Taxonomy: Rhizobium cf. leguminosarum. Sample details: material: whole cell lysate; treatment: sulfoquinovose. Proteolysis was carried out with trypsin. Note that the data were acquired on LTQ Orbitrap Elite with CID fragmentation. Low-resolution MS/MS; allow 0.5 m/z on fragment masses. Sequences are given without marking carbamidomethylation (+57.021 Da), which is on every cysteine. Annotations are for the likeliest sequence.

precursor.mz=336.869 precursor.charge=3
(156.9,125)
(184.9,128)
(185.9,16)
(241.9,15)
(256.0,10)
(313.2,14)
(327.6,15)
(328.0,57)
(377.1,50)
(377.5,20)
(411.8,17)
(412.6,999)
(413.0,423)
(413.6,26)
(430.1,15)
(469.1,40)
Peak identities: a2 or y1-18 at 156.9; b2 at 184.9; y7(2+) at 377.1; y8(2+) at 412.6; y9(2+) at 469.1
Rank 1: ALAAGLHSLR
Est. probability: 99%
Molecular formula: C44H77N15O12; Theoretical neutral mass: 1007.5876 Da; Share of listed intensity explained: 68%; Bonds covered: 3 of 9; Observed mass: 1007.585 Da